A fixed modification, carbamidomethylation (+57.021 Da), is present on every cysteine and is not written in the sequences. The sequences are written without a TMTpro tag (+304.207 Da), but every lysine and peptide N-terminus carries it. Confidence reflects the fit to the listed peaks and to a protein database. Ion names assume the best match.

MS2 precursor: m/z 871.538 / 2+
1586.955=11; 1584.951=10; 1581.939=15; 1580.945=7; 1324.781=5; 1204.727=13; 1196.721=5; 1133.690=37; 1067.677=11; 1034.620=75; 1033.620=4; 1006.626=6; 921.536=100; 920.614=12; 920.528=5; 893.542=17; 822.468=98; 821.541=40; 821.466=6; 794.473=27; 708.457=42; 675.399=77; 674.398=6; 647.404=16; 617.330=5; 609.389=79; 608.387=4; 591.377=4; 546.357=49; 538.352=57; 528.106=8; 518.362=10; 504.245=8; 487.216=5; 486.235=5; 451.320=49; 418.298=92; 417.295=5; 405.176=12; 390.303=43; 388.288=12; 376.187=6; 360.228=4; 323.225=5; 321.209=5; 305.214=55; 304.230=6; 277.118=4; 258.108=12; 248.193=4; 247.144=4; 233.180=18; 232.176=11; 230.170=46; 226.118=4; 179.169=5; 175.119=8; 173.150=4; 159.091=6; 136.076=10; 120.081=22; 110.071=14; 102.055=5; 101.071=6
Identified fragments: 451.320 y1 +K, 538.352 y2 +S, 609.389 y3 +A, 708.457 y4 +V, 821.541 y5 +L, 920.614 y6 +V, 1067.677 y7 +F, 1196.721 y8 +E, 1324.781 y9 +Q, 418.298 b1 +L, 546.357 b2 +Q, 675.399 b3 +E, 822.468 b4 +F, 921.536 b5 +V, 1034.620 b6 +L, 1133.690 b7 +V, 1204.727 b8 +A, 591.377 y3-18, 390.303 a1, 518.362 a2, 647.404 a3, 794.473 a4, 893.542 a5, 1006.626 a6, 247.144 int. FV, 258.108 int. QE, 277.118 int. EF, 360.228 int. FVL, 376.187 int. EFV, 405.176 int. QEF, 504.245 int. QEFV, 101.071 immonium Q, 102.055 immonium E, 120.081 immonium F, 305.214 intact tag
Call: LQEFVLVASK
Confidence: 0.99
Bonds covered: 9 of 9
Protein match: Ubiquitin carboxyl-terminal hydrolase 19 (USP19, O94966)
Protein positions: 1029-1038
Order taken from the database: none

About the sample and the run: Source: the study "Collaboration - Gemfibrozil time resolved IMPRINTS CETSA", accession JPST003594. Sample organism: Homo sapiens. Sample details: strain: PC3; fraction: 18. Digestion: trypsin. For these measurements the instrument was Q Exactive and fragmentation was done by HCD.